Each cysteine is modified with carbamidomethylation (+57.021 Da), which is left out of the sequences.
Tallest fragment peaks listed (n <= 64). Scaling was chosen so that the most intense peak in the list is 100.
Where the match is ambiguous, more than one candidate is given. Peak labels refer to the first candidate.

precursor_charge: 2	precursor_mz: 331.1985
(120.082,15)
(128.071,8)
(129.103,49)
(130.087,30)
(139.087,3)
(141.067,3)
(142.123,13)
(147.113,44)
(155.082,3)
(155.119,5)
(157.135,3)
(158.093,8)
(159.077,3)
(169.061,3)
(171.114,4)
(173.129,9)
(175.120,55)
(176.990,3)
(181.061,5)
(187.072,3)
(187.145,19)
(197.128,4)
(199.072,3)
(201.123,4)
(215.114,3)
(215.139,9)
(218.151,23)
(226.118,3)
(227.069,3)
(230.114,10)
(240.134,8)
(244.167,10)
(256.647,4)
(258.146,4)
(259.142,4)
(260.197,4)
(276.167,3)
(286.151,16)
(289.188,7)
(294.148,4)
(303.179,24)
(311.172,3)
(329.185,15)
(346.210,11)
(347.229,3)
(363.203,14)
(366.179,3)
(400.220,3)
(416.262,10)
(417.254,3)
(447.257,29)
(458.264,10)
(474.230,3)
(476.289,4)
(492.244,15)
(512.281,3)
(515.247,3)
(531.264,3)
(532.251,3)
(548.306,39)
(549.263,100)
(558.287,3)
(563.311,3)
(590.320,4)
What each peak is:
m/z 147.113: y1 +K
m/z 218.151: y2 +A
m/z 289.188: y3 +A
m/z 346.210: y4 +G
m/z 447.257: y5 +T
m/z 548.306: y6 +T
m/z 215.139: b2 +IT
m/z 129.103: y1-H2O
m/z 130.087: y1-NH3
m/z 201.123: y2-NH3
m/z 329.185: y4-NH3
m/z 197.128: b2-H2O
m/z 187.145: a2
m/z 230.114: internal-TGA
Sequence: ITTGAAK [very strong]
Modifications: none
Chemical formula: C28H52N8O10
Explained intensity: 40%
Bonds covered: 6 of 6
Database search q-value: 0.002
Observed mass: 660.382 Da

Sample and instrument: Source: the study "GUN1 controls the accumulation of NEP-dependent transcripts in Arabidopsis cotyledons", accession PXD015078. Material from Arabidopsis thaliana was analysed. Conditions of this sample: strain: Col-0; genotype: wild type; material: seedlings (cotyledons); treatment: none (no lincomycin); time: 6 days after sowing; extract: soluble protein fraction. The digesting enzyme was trypsin. Recorded on Q Exactive.